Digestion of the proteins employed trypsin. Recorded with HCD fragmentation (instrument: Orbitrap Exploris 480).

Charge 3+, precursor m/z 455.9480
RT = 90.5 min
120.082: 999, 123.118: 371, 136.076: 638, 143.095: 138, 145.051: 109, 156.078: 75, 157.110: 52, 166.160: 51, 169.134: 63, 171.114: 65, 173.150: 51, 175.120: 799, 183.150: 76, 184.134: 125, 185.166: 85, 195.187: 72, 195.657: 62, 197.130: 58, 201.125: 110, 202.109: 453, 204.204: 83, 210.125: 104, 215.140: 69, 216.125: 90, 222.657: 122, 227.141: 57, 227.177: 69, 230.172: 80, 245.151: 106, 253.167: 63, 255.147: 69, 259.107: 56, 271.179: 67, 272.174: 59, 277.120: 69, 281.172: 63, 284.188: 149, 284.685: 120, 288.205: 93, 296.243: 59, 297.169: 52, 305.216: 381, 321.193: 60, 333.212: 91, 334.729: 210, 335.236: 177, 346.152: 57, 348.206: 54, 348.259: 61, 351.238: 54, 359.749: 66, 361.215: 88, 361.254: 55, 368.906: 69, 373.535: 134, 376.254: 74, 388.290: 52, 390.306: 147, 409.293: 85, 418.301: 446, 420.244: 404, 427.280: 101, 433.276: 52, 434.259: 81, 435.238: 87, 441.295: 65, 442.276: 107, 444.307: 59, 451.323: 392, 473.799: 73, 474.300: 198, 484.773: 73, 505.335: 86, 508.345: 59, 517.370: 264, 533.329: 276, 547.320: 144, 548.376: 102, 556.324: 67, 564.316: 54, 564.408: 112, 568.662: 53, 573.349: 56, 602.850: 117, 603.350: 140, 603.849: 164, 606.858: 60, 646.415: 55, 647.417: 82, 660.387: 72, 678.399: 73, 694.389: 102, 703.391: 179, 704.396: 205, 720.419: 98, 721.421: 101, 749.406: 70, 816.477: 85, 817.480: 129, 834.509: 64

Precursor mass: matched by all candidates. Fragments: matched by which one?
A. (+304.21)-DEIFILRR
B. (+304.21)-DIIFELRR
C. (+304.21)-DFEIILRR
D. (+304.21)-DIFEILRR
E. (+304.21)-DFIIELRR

B

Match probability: 98%
Explained peaks:
mz,ion
120.08,immonium F
157.11,y1-H2O+
175.12,y1+
222.66,y3++
305.22,intact tag
420.24,b1+
427.28,y3-NH3+
444.31,y3+
473.80,y7++
505.34,a2+
533.33,b2+
556.32,y4-NH3+
573.35,y4+
646.42,b3+
703.39,y5-NH3+
720.42,y5+
816.48,y6-NH3+